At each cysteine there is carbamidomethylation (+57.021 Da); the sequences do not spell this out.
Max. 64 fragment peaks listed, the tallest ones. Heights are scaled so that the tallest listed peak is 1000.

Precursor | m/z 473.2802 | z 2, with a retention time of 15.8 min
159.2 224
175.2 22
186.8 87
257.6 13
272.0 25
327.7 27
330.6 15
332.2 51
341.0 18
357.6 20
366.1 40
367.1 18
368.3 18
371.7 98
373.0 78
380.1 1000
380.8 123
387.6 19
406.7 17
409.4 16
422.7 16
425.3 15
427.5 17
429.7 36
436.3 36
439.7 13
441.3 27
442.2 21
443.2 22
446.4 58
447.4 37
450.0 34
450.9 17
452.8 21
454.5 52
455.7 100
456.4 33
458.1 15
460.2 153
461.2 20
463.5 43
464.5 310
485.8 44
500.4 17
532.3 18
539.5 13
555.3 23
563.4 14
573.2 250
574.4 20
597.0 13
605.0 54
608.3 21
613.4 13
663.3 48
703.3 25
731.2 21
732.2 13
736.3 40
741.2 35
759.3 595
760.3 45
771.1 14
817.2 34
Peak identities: y3 332.2; y4 460.2; y5 573.2; y6 759.3; y6^2 380.1; y7^2 429.7; b2 186.8; b3 373.0; y4-NH3 443.2; p-H2O^2 464.5; y4+i 461.2; y5+i 574.4; y6+i 760.3
Sequences that fit:
#1 SVWIKNAK (99%)
PTMs: none
Elemental formula: C44H72N12O11
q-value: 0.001
Protein: Dihydroorotase (pyrC, A0A2T5IL28)
Location: 2-9
Species: Trichococcus patagoniensis
Order taken from the database: N6-K8

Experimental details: The sample was sourced from Trichococcus patagoniensis. The sample: strain: DSM 18806T; material: cells; treatment: growth at 0 °C; extract: French press lysate, in-gel tryptic digest; fraction: gel slice c. Protease used: trypsin. Run on LTQ Orbitrap, fragmented with CID. Fragment masses are of low resolution, good to about 0.5 m/z.